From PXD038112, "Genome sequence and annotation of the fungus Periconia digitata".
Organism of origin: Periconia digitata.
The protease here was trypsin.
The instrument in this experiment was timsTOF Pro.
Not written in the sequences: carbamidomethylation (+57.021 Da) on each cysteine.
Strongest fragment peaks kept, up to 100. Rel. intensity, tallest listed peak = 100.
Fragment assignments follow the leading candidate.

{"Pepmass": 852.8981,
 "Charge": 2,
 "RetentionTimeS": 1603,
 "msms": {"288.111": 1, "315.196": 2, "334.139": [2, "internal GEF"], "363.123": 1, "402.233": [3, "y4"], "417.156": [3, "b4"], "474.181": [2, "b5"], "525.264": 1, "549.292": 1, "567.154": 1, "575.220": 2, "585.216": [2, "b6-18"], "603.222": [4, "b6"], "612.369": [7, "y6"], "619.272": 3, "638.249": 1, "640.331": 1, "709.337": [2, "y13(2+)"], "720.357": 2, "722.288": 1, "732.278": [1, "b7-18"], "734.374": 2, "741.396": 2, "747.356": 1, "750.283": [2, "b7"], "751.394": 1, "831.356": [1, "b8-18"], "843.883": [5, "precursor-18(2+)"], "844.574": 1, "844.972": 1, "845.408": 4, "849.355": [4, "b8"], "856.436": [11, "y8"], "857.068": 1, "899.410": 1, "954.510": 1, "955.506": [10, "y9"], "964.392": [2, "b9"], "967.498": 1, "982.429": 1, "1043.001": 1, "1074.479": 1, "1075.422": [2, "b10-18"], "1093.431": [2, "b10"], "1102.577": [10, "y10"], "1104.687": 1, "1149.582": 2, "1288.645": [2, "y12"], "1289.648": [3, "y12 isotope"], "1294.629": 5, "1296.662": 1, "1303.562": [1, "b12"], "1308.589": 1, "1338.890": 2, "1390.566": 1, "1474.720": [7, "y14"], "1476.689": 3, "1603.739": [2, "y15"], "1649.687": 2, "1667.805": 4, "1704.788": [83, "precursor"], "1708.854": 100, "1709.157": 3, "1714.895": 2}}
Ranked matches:
1. TEGEGEFVDEPLSPAK, near certain
Mods: none
Molecular formula: C74H113N17O29
Theoretical neutral mass: 1703.7890 Da
Bonds covered: 11 of 15
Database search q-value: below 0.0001
Protein's organism: Periconia digitata